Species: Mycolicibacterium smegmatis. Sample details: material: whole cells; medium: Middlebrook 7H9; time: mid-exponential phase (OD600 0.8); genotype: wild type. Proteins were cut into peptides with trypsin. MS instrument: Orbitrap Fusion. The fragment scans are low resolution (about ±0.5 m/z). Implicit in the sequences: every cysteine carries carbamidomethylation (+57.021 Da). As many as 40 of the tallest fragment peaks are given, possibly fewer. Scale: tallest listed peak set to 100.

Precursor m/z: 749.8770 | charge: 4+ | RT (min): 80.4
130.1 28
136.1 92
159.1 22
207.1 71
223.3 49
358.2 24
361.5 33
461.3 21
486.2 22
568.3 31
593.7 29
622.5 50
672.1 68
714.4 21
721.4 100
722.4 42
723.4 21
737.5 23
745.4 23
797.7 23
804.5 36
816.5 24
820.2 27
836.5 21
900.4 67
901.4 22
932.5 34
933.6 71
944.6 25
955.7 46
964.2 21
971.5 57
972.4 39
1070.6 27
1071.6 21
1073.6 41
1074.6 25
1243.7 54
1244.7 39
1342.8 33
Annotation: 745.4: y6, 816.5: y7, 944.6: y8, 1073.6: y9, 1243.7: y11, 622.5: y11^2, 1342.8: y12, 672.1: y12^2, 900.4: y17^2, 964.2: y18^2, 714.4: b6, 971.5: b8, 486.2: b8^2, 1070.6: b9, 130.1: y1-NH3, 207.1: a2, 721.4: b13^2 or y13^2, 136.1: Imm-Y, 159.1: Imm-W, 972.4: b8+i, 1071.6: b9+i, 1074.6: y9+i, 1244.7: y11+i
Proposed sequence: AYGWHVQEVQGGENVVGIEQALEEARK
P(correct): 90%
Mods: none
Elemental formula: C131H202N38O43
Theoretical neutral mass: 2995.4788 Da
Precursor mass error: +0.0 ppm
Intensity explained: 64%
Backbone bonds with an ion: 10 of 26
Source protein: Transketolase (tkt, A0QWY0)
Organism: Mycolicibacterium smegmatis
Neutral mass: 2995.479 Da